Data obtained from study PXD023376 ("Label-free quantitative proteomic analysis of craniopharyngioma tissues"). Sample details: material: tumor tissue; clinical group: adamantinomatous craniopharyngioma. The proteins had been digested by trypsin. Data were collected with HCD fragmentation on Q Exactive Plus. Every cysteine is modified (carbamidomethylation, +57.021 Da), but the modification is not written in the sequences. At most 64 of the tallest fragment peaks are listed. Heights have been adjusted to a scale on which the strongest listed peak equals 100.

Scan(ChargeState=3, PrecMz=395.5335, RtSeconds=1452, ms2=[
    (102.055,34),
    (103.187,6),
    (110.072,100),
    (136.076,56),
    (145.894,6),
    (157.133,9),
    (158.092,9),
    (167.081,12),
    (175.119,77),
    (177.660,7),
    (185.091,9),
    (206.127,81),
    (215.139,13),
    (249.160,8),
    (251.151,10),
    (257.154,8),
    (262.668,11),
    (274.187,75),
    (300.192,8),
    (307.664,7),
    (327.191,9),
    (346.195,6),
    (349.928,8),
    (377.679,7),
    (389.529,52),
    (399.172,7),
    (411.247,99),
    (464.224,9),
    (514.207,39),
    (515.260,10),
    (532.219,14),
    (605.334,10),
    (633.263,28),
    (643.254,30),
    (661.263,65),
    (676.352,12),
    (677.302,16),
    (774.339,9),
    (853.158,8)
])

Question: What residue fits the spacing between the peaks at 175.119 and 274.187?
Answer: The separation is 99.068, consistent with valine (V) at residue mass 99.068.

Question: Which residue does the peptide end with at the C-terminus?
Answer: R, arginine.

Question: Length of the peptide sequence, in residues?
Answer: Its length is 9 residues.

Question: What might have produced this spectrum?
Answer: EMRDELHVR - very strong, 99%

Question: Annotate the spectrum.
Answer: 102.055 a1 | 110.072 imm H | 158.092 y1-NH3 | 175.119 y1 | 206.127 y3 2+ | 251.151 LH internal | 262.668 y4 2+ | 274.187 y2 | 327.191 y5 2+ | 389.529 prec-H2O 3+ | 411.247 y3 | 514.207 b4-H2O | 532.219 b4 | 633.263 a5 | 643.254 b5-H2O | 661.263 b5 | 774.339 b6

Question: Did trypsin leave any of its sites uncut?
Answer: No cut occurred after R3, so the count is 1.